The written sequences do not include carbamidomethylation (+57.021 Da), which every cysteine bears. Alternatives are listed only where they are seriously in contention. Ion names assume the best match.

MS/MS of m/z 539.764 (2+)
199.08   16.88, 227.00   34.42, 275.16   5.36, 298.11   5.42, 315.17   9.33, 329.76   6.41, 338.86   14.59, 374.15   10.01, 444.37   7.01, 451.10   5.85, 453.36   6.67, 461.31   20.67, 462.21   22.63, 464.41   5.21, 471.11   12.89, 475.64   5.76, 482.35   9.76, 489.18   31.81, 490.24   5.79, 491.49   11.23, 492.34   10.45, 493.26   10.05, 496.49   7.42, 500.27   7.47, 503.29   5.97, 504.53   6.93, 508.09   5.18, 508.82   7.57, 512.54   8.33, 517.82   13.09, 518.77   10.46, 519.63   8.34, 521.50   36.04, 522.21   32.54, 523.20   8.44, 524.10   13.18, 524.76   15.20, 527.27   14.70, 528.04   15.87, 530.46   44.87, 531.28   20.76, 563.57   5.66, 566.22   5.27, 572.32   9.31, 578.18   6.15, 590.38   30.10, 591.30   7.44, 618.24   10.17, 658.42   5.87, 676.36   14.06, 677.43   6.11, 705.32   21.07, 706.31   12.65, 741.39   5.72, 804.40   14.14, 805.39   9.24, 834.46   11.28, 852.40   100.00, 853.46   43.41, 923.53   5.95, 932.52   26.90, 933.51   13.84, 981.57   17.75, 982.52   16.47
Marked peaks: {"y2": 275.16, "y3": 461.31, "y4": 590.38, "y5": 705.32, "y6": 852.40, "y7": 981.57, "y7^2+": 491.49, "b2": 227.00, "b3": 374.15, "b4": 489.18, "b5": 618.24, "b6": 804.40, "b7": 932.52, "y3-17": 444.37, "y4-18": 572.32, "y6-18": 834.46, "b4-18": 471.11, "a2": 199.08, "p-18^2+": 530.46, "b4 iso1": 490.24, "y4 iso1": 591.30, "y5 iso1": 706.31, "b6 iso1": 805.39, "y6 iso1": 853.46, "b7 iso1": 933.51}
Likeliest peptide: PEFDEWKK, probability 99%
PTMs: none
Intensity explained: 56%
Backbone bonds with an ion: 7 of 7
From protein: DNA topoisomerase 2-beta (TOP2B, Q02880)
Organism: Homo sapiens
Cleavage: one end was not made by the enzyme
Residues the ladder does not order: none

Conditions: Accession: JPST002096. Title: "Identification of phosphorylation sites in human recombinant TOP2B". Derived from Homo sapiens. The sample: strain: HEK293 (protein source); material: recombinant deubiquitinated TOP2B protein, gel band; method: nano C18 LC-MS/MS, LTQ-Orbitrap Velos Pro, CID top-10. Peptides were generated by digestion with trypsin. Fragmentation by CID. Low-resolution MS/MS; allow 0.5 m/z on fragment masses.